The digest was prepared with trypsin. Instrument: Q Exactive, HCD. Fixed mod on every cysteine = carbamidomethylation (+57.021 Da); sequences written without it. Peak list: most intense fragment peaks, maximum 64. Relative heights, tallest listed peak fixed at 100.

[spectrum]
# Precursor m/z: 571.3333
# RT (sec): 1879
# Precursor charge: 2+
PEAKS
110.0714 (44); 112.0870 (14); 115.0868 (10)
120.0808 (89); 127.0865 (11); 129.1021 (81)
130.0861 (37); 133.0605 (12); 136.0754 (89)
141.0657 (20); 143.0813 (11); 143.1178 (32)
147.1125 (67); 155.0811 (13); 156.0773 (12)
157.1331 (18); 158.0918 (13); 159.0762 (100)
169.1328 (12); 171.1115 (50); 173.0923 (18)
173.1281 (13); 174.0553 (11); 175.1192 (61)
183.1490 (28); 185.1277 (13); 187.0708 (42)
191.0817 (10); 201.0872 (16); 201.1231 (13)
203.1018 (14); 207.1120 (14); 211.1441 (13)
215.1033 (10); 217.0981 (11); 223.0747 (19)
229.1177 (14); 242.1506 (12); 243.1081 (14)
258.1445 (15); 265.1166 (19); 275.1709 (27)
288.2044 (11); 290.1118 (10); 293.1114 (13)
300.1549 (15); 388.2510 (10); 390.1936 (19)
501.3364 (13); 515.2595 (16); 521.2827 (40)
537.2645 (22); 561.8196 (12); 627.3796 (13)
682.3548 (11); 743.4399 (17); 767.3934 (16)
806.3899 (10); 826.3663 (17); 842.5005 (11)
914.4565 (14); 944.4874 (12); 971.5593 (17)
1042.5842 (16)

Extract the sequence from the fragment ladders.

The precursor at m/z 571.3333, charge 2+, has a neutral mass of 1140.652 Da.

y series, read from the C-terminus, starting from water plus a proton (19.018):
y1 147.1125: +128.0947 = K
y2 275.1709: +128.0584 = Q
y3 388.2510: +113.0801 = L/I
y4 501.3364: +113.0854 = L/I
y6 743.4399: +242.1035 = a gap consistent with N + Q
y7 842.5005: +99.0606 = V
y8 971.5593: +129.0588 = E
y9 1042.5842: +71.0249 = A
Remainder from the last y ion to MH+: 99.08 = V

In the b series, reading runs from the N-terminus and begins at a proton (1.007):
b2 171.1115: +170.1042 = a gap consistent with A + V, or G + L/I
b3 300.1549: +129.0434 = E

What the steps support is VAEV(242.1035 Da)LLQK; they leave the rest open. I and L are not distinguished.

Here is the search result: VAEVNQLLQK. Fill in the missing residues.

The gap of 242.1035 is NQ, calculated 242.102.
The peptide's calculated mass is 1140.650 Da.

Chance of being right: 0.99
What each peak is:
* 147.11 = y1 +K
* 275.17 = y2 +Q
* 388.25 = y3 +L
* 501.34 = y4 +L
* 743.44 = y6 +NQ
* 842.50 = y7 +V
* 971.56 = y8 +E
* 1042.58 = y9 +A
* 171.11 = b2 +VA
* 300.15 = b3 +E
* 129.10 = y1-H2O
* 130.09 = y1-NH3
* 258.14 = y2-NH3
* 143.12 = a2